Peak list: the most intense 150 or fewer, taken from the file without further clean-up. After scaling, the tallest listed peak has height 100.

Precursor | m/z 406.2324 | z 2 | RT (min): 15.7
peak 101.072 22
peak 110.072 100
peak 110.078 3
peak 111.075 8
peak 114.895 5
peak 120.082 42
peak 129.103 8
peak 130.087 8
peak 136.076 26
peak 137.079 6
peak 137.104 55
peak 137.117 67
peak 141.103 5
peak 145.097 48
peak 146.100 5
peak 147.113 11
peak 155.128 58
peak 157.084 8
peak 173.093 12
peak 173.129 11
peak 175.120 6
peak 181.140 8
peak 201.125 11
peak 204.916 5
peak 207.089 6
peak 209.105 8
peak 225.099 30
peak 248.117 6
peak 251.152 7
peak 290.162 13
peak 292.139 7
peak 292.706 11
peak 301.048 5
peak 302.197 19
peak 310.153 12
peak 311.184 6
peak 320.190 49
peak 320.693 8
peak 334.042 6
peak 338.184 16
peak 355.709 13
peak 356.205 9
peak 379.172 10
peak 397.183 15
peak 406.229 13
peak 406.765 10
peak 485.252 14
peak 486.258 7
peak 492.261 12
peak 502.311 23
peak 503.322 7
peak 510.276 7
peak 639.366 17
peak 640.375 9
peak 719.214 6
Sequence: TAHSLFK(+8) (confidence 99%)
Elemental formula: C31[13C]6H58N8[15N]2O10; Theoretical neutral mass: 810.4479 Da; Mass error: +2.8 ppm; Share of listed intensity explained: 72%; Bonds covered: 6 of 6; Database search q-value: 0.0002; Neutral mass: 810.450 Da; Residues the ladder does not order: none
Interpreted peaks:
110.072  H immonium
111.075  H immonium isotope
120.082  F immonium
137.117  y1-H2O
145.097  a2
146.100  a2 isotope
155.128  y1
173.093  b2
173.129  internal SL-CO
201.125  internal SL
207.089  internal HS-H2O
209.105  internal AH
225.099  internal HS
292.139  b3-H2O
302.197  y2
310.153  b3
311.184  y5-H2O^2+
320.190  y5^2+
320.693  y5^2+ isotope
338.184  internal HSL
355.709  y6^2+
379.172  b4-H2O
397.183  b4
406.229  precursor^2+
485.252  internal HSLF
486.258  internal HSLF isotope
492.261  b5-H2O
502.311  y4
510.276  b5
639.366  y5
640.375  y5 isotope

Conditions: The biological material was derived from Homo sapiens. Conditions of this sample: strain: SNU-16; material: cells; health: stomach cancer; fraction: fraction 6. The proteins were cleaved with trypsin. The spectra come from Q Exactive, and fragmentation was by HCD.